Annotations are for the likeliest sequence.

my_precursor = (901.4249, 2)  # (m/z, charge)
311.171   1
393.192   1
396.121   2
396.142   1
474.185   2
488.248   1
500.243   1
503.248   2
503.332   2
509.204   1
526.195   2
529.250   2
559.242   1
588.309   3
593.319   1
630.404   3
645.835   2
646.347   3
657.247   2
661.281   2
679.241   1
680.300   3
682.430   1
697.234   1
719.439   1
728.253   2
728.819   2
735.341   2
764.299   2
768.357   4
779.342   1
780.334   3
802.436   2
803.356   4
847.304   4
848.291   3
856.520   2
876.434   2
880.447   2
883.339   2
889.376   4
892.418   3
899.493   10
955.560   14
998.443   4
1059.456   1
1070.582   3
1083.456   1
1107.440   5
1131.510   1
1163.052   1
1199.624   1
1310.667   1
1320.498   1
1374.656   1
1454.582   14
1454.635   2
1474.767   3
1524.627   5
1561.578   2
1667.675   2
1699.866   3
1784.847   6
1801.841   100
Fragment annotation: 1801.841 [parent], 955.560 [y8], 847.304 [b7], 892.418 [parent-H2O(2+)], 1070.582 [y9], 630.404 [y5], 474.185 [b4], 1199.624 [y10], 1310.667 [y11-H2O]
Hits:
* KDDDEEDPLDQLITR	90%
Calculated monoisotopic mass: 1800.8378 Da
Precursor mass error: -1.4 ppm
Bond coverage: 5 of 14
Protein: Cytochrome c oxidase assembly factor 4 homolog, mitochondrial (COA4, Q8BT51)
Protein's organism: Mus musculus
Neutral mass: 1800.835 Da

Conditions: Origin (species): Mus musculus. Experimental condition: material: sperm from caudal epididymis; time: 8 weeks old; multiplexed genotypes: Tmem232 knockout and wild type. Enzyme used for proteolysis: trypsin. Mass spectrometer: timsTOF Pro. Where isotope peaks gave a fragment's charge, it was converted to its singly charged m/z.